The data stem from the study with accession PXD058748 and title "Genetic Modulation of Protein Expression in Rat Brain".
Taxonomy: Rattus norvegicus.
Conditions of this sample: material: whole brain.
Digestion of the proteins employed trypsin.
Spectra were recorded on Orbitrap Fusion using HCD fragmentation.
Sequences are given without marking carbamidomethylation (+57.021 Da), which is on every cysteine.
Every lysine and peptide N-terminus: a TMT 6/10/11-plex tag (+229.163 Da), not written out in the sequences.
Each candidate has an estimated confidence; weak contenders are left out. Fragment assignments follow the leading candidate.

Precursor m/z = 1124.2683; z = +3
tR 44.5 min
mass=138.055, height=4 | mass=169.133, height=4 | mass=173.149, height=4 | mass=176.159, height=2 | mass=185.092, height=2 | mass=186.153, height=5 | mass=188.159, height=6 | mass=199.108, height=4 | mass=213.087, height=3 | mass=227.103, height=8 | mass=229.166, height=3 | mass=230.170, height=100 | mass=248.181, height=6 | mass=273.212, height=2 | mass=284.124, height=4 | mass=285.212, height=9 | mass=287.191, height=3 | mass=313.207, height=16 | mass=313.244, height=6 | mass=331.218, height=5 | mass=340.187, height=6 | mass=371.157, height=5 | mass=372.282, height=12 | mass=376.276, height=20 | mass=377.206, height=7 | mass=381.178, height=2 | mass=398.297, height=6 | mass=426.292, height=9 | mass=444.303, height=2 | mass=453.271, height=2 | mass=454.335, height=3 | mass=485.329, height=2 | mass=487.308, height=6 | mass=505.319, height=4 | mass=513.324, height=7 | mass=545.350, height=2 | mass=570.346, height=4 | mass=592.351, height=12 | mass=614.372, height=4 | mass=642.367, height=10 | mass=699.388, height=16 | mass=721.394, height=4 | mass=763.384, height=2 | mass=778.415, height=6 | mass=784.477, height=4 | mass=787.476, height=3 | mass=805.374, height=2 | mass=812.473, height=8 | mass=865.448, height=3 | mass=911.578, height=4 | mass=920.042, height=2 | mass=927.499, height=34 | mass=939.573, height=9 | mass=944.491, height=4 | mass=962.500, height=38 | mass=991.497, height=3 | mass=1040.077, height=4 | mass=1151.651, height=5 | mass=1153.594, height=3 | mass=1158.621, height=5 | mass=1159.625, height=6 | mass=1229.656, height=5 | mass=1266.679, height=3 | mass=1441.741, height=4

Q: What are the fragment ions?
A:
ion	m/z
y1 +K	376.276
y2 +E	505.319
y3 +S	592.351
y4 +E	721.394
y5 +G	778.415
y6 +S	865.448
y7 +P	962.500
y9 +PV	1158.621
y10 +A	1229.656
y12 +PD	1441.741
b1 +M[+15.9949]	377.206
b5	763.384
b7 +LD	991.497
y2-18	487.308
y7-18	944.491
b2-64	426.292
b3-64	513.324
b4-64	642.367
b5-64	699.388
b6-64	812.473
b7-64	927.499
b9-64	1153.594
b10-64	1266.679
int. PDA	284.124
int. PEL	340.187
int. PSGE	371.157
int. PDAP	381.178
int. PELL	453.271
int. KPD	570.346
int. PELLEK	939.573
intact tag	230.170
y9+i	1159.625

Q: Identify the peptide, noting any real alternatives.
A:
#1 M[+15.9949]ISEGLDPELLEKPDAPVPSGESEK [99%]